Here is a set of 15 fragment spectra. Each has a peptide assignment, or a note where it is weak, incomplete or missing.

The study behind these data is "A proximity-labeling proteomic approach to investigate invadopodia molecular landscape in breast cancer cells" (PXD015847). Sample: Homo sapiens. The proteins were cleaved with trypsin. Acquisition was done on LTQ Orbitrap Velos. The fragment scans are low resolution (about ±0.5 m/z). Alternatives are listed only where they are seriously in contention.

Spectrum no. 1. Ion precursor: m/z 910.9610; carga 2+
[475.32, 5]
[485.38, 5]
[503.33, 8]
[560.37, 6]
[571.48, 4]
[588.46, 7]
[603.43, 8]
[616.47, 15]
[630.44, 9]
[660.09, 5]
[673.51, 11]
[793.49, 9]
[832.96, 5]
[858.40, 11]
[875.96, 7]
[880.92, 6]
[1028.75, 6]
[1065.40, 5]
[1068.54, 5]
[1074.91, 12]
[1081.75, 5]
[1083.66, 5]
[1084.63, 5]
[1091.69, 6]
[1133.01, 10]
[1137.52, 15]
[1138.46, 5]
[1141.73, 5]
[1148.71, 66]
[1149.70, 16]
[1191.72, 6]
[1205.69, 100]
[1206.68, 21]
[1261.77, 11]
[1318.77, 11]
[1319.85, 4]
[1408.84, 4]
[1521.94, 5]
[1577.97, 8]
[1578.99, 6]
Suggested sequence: LELFLPE(+57.02)EYPM(+15.99)AAPK, 30% or LELFLPEE(+57.02)YPM(+15.99)AAPK, 30% or (+57.02)-LELFLPEEYPM(+15.99)AAPK, 5%
Positional isomers that this scan does not fully resolve.
Neutral mass: 1819.907 Da
Interpreted peaks (top candidate): 475.32 = a4 | 485.38 = b4-18 | 503.33 = b4 | 588.46 = a5 | 603.43 = y10^2+ | 616.47 = b5 | 630.44 = y6 | 660.09 = y11^2+ | 793.49 = y7 | 1028.75 = b8 | 1091.69 = y9-17 | 1191.72 = b9 | 1205.69 = y10 | 1206.68 = y10 13C | 1318.77 = y11 | 1319.85 = y11 13C | 1577.97 = b13

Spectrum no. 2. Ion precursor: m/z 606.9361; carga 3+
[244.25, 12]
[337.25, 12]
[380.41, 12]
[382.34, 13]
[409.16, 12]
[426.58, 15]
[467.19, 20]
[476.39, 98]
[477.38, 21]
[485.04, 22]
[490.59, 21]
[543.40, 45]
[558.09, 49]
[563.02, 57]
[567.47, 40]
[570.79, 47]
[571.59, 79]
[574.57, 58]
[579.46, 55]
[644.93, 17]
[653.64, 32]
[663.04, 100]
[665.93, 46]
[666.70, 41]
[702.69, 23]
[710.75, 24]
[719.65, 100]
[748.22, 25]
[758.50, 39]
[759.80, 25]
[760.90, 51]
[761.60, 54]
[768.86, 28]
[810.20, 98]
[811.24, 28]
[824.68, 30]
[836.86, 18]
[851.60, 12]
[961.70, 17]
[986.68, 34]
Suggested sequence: AESQS(+79.97)QEKM(+15.99)DISTLR, 80% or AES(+79.97)QSQEKM(+15.99)DISTLR, 10% or AESQSQEKM(+15.99)DIS(+79.97)TLR, 5%
Positional isomers that this scan does not fully resolve.
Neutral mass: 1817.786 Da
Interpreted peaks (top candidate): 426.58 = y7^2+ | 476.39 = y4 | 477.38 = y4 13C | 485.04 = b8^2+ or b5-98 | 490.59 = y8^2+ | 558.09 = b9^2+ | 574.57 = precursor-98^3+ | 702.69 = y11^2+ | 760.90 = y13-98^2+ | 810.20 = y13^2+ | 851.60 = y7

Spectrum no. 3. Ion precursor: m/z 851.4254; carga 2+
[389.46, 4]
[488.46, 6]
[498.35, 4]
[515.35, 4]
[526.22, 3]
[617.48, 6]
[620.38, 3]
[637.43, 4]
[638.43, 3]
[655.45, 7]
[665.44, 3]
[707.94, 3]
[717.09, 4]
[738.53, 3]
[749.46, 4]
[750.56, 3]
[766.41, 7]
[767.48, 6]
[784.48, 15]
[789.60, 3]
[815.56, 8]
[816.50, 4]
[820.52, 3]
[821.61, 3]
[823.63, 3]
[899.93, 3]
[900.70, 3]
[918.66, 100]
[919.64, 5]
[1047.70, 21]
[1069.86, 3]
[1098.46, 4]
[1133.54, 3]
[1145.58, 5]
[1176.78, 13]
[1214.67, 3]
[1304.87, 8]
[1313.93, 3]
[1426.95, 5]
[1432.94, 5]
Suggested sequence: (+42.01)-INQQEEPGFEVITR, 70%
Neutral mass: 1700.836 Da
Interpreted peaks: 389.46 = y3 | 488.46 = y4 | 498.35 = a4 | 617.48 = y5 | 637.43 = b5-18 | 655.45 = b5 | 717.09 = y12^2+ | 766.41 = b6-18 | 784.48 = b6 | 821.61 = y7 | 900.70 = y8-18 | 918.66 = y8 | 919.64 = y8 13C | 1047.70 = y9 | 1176.78 = y10 | 1214.67 = b10 | 1304.87 = y11 | 1426.95 = b12 | 1432.94 = y12

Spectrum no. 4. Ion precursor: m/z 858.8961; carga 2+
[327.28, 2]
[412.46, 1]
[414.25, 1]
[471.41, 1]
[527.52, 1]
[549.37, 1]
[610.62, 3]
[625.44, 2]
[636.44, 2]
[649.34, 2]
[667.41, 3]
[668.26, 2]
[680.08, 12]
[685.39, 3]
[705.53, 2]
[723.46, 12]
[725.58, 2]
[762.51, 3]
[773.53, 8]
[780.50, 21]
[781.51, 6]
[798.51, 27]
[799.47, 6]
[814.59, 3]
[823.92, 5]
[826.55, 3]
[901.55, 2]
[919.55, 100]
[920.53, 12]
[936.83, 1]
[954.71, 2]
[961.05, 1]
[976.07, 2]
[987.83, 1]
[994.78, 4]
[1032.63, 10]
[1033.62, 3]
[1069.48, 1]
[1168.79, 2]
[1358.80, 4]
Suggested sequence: (+42.01)-NDSPTQIPVSSDVC(+57.02)R, 65%
Neutral mass: 1715.778 Da
Interpreted peaks: 549.37 = y4 | 636.44 = y5 | 667.41 = b6-18 | 680.08 = y12^2+ | 685.39 = b6 | 705.53 = y6-18 | 723.46 = y6 | 780.50 = b7-18 | 798.51 = b7 | 799.47 = b7 13C | 901.55 = y8-18 | 919.55 = y8 | 920.53 = y8 13C | 994.78 = b9 | 1032.63 = y9 | 1033.62 = y9 13C | 1358.80 = y12

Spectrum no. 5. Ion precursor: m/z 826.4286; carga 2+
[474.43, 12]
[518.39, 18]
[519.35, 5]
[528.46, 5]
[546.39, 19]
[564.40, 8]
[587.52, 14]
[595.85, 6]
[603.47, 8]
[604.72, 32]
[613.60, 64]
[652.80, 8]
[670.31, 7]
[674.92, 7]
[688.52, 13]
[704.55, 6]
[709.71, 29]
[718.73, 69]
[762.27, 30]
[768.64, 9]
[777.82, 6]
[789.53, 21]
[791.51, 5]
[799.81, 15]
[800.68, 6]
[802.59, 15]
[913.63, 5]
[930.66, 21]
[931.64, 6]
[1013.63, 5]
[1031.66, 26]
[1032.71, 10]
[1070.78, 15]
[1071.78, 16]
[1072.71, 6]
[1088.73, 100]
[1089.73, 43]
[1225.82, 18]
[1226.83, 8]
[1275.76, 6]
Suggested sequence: ESPLHGTQNTINK(+57.02)R, 70%
Neutral mass: 1650.843 Da
Interpreted peaks: 474.43 = y3 | 546.39 = b5-18 | 564.40 = b5 | 587.52 = y4 | 603.47 = b6-18 | 613.60 = y10^2+ | 688.52 = y5 | 704.55 = b7-18 | 709.71 = y12-18^2+ | 718.73 = y12^2+ | 762.27 = y13^2+ | 802.59 = y6 | 913.63 = y7-17 | 930.66 = y7 | 931.64 = y7 13C | 1013.63 = y8-18 | 1031.66 = y8 | 1032.71 = y8 13C | 1070.78 = y9-18 | 1071.78 = y9-17 | 1072.71 = y9-17 13C | 1088.73 = y9 | 1089.73 = y9 13C | 1225.82 = y10 | 1226.83 = y10 13C | 1275.76 = b12-17

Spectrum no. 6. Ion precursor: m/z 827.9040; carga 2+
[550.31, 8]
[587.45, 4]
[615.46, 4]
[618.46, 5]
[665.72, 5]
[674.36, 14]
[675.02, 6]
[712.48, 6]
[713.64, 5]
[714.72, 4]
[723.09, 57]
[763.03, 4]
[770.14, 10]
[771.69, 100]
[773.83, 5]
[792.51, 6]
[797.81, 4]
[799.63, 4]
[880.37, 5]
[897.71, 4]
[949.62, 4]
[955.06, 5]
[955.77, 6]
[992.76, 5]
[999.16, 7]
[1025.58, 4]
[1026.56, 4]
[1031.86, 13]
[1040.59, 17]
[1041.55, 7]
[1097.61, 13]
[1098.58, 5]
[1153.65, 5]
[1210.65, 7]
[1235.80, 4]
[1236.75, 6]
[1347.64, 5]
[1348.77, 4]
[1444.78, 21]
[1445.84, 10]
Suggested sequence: LPPH(+57.02)ISQC(+57.02)DEVFR, 70%
Neutral mass: 1653.793 Da
Interpreted peaks: 550.31 = y4 | 587.45 = a5 | 615.46 = b5 | 674.36 = y10^2+ or a6 | 723.09 = y11^2+ | 771.69 = y12^2+ | 1040.59 = y8 | 1041.55 = y8 13C | 1153.65 = y9 | 1347.64 = y10 | 1348.77 = y10 13C | 1444.78 = y11 | 1445.84 = y11 13C

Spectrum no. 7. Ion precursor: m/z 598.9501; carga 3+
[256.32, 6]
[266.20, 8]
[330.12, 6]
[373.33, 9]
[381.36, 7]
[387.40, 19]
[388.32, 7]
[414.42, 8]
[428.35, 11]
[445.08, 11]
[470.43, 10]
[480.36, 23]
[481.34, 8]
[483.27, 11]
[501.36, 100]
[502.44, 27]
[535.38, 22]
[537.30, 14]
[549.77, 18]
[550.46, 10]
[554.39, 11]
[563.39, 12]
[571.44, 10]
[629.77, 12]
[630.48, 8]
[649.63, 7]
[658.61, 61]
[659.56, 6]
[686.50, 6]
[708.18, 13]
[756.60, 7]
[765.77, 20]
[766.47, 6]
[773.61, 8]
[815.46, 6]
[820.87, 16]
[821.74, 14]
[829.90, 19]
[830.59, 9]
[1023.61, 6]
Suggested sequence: HQDVPSQDDSK(+57.02)PTQR, 70%
Neutral mass: 1793.828 Da
Interpreted peaks: 266.20 = b2 | 381.36 = b3 | 445.08 = y7^2+ or b8-18^2+ | 480.36 = b4 | 481.34 = b4 13C | 483.27 = y4-18 | 501.36 = y4 | 658.61 = y11^2+ | 686.50 = y5 | 708.18 = y12^2+ | 765.77 = y13^2+ | 773.61 = y6

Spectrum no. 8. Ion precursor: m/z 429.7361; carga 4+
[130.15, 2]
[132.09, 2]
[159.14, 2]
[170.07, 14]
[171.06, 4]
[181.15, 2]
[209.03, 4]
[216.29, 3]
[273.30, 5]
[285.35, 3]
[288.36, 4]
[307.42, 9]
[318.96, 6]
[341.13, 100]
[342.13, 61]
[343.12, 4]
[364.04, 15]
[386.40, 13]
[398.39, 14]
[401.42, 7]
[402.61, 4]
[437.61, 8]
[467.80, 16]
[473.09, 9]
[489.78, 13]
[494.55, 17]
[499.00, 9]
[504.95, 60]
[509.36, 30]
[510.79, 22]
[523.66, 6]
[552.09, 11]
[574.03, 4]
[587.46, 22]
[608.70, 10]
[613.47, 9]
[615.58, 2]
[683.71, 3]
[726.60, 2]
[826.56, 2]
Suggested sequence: (+57.02)-WEKLDNFINRPVK, 35% or WE(+57.02)KLDNFINRPVK, 20% or WEK(+57.02)LDNFINRPVK, 10% or WEKLD(+57.02)NFINRPVK, 5%
Positional isomers that this scan does not fully resolve.
Neutral mass: 1714.915 Da
Interpreted peaks (top candidate): 159.14 = W immonium | 307.42 = y5^2+ or b4^2+ | 364.04 = y6^2+ | 437.61 = y7^2+ | 494.55 = y8^2+ | 552.09 = y9^2+ or b8^2+ | 608.70 = y10^2+ | 613.47 = y5 | 726.60 = y6

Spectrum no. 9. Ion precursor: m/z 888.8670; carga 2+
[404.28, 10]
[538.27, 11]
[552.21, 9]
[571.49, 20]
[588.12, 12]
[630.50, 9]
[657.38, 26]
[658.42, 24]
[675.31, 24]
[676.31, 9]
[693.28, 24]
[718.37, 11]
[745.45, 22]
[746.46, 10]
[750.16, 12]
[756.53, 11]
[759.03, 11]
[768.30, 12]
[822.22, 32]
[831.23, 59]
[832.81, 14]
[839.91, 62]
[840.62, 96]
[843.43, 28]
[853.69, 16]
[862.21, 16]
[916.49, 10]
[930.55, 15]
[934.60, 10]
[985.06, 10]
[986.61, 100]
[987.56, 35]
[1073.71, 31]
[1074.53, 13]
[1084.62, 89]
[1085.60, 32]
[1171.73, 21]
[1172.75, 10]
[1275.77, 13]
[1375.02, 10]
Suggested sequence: GSSGDSDSPGSSSLS(+79.97)LTR, 45% or GSSGDSDSPGSSS(+79.97)LSLTR, 25% or GSSGDSDSPGSSSLSLT(+79.97)R, 25%
Positional isomers that this scan does not fully resolve.
Neutral mass: 1775.719 Da
Interpreted peaks (top candidate): 404.28 = b5 | 538.27 = y4-18 | 571.49 = y5-98 | 675.31 = b8-18 | 676.31 = b8-18 13C | 693.28 = b8 | 756.53 = y6 | 839.91 = precursor-98^2+ | 843.43 = y7 | 916.49 = b11-18 | 930.55 = y8 | 986.61 = y10-98 | 987.56 = y9 | 1073.71 = y11-98 | 1074.53 = y11-98 13C | 1084.62 = y10 | 1085.60 = y10 13C | 1171.73 = y11 | 1172.75 = y11 13C | 1275.77 = y13-98

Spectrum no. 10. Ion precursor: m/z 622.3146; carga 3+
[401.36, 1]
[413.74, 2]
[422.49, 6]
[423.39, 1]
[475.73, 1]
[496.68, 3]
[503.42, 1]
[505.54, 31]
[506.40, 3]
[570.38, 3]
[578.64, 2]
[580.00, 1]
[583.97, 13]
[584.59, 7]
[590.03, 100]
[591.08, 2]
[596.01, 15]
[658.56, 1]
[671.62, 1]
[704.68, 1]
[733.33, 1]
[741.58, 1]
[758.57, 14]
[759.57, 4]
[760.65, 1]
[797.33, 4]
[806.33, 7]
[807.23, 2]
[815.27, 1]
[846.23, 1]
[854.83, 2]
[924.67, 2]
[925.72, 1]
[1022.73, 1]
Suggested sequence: RPAQPHRPS(+79.97)PASSLQR, 90%
Precursor error: +0.1 ppm
Neutral mass: 1863.922 Da
Interpreted peaks: 505.54 = b9-98^2+ | 758.57 = y7 | 759.57 = y7 13C | 797.33 = b15-98^2+ | 924.67 = y9-98

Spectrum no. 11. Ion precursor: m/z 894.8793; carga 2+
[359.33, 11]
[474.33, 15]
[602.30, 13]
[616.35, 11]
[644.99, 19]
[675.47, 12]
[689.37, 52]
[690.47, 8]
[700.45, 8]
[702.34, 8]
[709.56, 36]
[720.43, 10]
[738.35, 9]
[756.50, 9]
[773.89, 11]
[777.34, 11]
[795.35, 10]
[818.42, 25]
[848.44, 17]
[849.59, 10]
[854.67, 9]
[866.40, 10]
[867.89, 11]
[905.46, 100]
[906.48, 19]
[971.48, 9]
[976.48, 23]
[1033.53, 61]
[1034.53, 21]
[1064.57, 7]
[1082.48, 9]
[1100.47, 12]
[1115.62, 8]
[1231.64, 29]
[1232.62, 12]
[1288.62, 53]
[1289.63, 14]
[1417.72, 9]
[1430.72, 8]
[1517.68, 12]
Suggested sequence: (+42.01)-EAEEGPTGASESQDSPR, 80%
Neutral mass: 1787.744 Da
Interpreted peaks: 359.33 = y3 | 474.33 = y4 | 602.30 = y5 | 616.35 = y12^2+ | 644.99 = y13^2+ | 689.37 = y6 | 690.47 = y6 13C | 700.45 = y14-18^2+ | 709.56 = y14^2+ | 738.35 = b7-18 | 756.50 = b7 | 773.89 = y15^2+ | 795.35 = b8-18 | 818.42 = y7 | 866.40 = b9-18 | 905.46 = y8 | 906.48 = y8 13C | 971.48 = b10 | 976.48 = y9 | 1033.53 = y10 | 1034.53 = y10 13C | 1082.48 = b11-18 | 1100.47 = b11 | 1231.64 = y12 | 1232.62 = y12 13C | 1288.62 = y13 | 1289.63 = y13 13C | 1417.72 = y14 | 1430.72 = b14 | 1517.68 = b15

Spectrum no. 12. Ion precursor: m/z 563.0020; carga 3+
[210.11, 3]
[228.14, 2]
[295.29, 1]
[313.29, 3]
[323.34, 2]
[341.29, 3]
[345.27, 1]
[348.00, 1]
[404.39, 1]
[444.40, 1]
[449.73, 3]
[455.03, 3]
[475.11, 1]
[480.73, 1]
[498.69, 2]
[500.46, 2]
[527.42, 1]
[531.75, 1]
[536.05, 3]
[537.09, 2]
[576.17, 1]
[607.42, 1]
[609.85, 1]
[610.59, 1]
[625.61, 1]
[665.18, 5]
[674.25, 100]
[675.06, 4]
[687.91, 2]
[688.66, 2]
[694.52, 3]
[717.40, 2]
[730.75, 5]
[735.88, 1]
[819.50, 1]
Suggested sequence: (+26.02)-NSIPVSPVRPKPIEK, 35%
Neutral mass: 1685.984 Da
Interpreted peaks: 210.11 = b2-18 | 228.14 = b2 | 313.29 = a3 | 341.29 = b3 | 449.73 = y12^3+ | 665.18 = y12-18^2+ | 674.25 = y12^2+ | 694.52 = y6-17 | 730.75 = y13^2+

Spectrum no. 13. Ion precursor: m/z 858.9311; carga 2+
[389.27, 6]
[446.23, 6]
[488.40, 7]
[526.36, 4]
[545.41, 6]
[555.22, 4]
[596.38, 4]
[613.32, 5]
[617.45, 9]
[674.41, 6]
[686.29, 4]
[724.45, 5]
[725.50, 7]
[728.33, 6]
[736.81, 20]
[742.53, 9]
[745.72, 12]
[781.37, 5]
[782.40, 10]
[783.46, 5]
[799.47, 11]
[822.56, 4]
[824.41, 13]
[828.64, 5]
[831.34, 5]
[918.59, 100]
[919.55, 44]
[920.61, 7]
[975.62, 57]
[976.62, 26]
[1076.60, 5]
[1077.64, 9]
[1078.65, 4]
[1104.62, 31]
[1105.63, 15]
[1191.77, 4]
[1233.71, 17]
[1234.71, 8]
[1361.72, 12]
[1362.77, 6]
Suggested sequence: INQQEE(+57.02)PGFEVITR, 45% or INQQEEPGFE(+57.02)VITR, 20%
Positional isomers that this scan does not fully resolve.
Neutral mass: 1715.848 Da
Interpreted peaks (top candidate): 389.27 = y3 | 488.40 = y4 | 596.38 = b5-17 | 613.32 = b5 | 617.45 = y5 | 745.72 = y12^2+ | 781.37 = b6-18 | 782.40 = b6-17 | 783.46 = b6-17 13C | 799.47 = b6 | 918.59 = y8 | 919.55 = y8 13C | 1104.62 = y9 | 1105.63 = y9 13C | 1233.71 = y10 | 1234.71 = y10 13C | 1361.72 = y11 | 1362.77 = y11 13C

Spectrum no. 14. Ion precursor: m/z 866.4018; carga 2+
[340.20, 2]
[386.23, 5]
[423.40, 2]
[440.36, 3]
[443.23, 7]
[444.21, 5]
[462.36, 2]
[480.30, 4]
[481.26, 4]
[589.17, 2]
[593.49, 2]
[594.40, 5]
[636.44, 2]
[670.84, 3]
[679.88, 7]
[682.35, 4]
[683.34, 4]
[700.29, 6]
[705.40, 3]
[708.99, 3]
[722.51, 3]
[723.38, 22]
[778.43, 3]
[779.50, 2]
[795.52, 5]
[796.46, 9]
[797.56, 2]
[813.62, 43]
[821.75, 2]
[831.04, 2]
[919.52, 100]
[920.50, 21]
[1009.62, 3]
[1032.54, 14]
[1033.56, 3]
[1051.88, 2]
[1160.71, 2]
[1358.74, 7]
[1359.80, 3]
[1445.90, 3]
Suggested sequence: (+57.02)-NDSPTQIPVSSDVC(+57.02)R, 50% or ND(+57.02)SPTQIPVSSDVC(+57.02)R, 25%
Positional isomers that this scan does not fully resolve.
Neutral mass: 1730.789 Da
Interpreted peaks (top candidate): 443.23 = a4 | 636.44 = y5 | 679.88 = y12^2+ | 682.35 = b6-18 | 683.34 = b6-17 | 700.29 = b6 | 705.40 = y6-18 | 723.38 = y6 | 795.52 = b7-18 | 796.46 = b7-17 | 797.56 = b7-17 13C | 813.62 = b7 | 919.52 = y8 | 920.50 = y8 13C | 1009.62 = b9 | 1032.54 = y9 | 1033.56 = y9 13C | 1358.74 = y12 | 1359.80 = y12 13C | 1445.90 = y13

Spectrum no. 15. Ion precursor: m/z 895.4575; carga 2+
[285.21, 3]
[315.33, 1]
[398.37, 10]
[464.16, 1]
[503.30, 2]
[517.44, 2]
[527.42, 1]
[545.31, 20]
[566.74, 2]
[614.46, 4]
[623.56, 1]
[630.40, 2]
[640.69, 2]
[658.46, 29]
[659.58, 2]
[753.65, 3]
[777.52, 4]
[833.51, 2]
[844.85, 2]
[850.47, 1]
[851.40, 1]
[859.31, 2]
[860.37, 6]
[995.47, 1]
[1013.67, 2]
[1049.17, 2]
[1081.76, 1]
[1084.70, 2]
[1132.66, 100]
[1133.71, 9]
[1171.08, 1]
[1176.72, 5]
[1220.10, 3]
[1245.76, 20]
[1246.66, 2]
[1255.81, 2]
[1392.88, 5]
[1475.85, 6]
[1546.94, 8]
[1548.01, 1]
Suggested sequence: (+42.01)-LELFLPEEYPMAAPK, 85%
Precursor error: -0.2 ppm
Neutral mass: 1788.900 Da
Interpreted peaks: 285.21 = b2 | 315.33 = y3 | 398.37 = b3 | 527.42 = b4-18 | 545.31 = b4 | 614.46 = y6 | 658.46 = b5 | 659.58 = b5 13C | 753.65 = y13^2+ | 777.52 = y7 | 1013.67 = b8 | 1132.66 = y10 | 1133.71 = y10 13C | 1176.72 = b9 | 1245.76 = y11 | 1246.66 = y11 13C | 1255.81 = b10-18 | 1392.88 = y12 | 1475.85 = b12 | 1546.94 = b13 | 1548.01 = b13 13C